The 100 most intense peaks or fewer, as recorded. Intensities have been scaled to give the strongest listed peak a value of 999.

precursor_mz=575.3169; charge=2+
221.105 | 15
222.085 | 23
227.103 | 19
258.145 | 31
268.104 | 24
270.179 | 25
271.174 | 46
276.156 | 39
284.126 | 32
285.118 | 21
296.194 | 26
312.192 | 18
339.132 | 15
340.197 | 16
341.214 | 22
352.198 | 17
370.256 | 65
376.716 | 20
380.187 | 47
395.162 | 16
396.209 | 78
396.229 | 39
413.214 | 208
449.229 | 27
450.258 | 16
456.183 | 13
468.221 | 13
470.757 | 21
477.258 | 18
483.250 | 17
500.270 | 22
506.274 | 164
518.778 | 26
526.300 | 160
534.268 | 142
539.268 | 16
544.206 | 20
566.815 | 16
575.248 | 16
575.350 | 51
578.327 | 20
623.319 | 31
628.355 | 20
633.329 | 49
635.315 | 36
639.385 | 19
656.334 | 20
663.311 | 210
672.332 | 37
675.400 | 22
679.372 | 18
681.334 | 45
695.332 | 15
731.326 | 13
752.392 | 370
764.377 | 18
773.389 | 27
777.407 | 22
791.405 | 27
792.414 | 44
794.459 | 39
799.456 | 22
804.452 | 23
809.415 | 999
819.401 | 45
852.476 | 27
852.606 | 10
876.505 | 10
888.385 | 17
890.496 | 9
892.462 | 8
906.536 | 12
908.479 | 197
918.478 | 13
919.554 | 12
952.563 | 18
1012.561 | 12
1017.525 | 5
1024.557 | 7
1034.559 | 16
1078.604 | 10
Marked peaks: 276.156 is y2 | 413.214 is y3 | 526.300 is y4 | 752.392 is y6 | 809.415 is y7 | 908.479 is y8 | 1078.604 is y10 | 341.214 is b4 | 258.145 is y2-H2O | 791.405 is y7-H2O | 396.209 is y7-H2O++ | 227.103 is internal PE | 270.179 is internal GLV | 284.126 is internal GPE
Possible peptides: {"AGLVGPELHEK": 0.99}
Modified residues: none
Elemental formula: C51H84N14O16
Protein: Plectin (Plec, Q9QXS1)
Position in protein: 3228-3238
Organism: Mus musculus
Precursor neutral mass: 1148.619 Da
Order not shown by the fragments: G2-L3, P6-E7, E10-K11

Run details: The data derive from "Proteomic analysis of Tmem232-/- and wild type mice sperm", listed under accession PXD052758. Taxonomy: Mus musculus. Sample conditions: material: sperm from caudal epididymis; time: 8 weeks old; multiplexed genotypes: Tmem232 knockout and wild type. Proteins were cut into peptides with trypsin. The peptides were measured on timsTOF Pro. Fragment m/z values are singly charged equivalents where a charge could be assigned, and as recorded otherwise.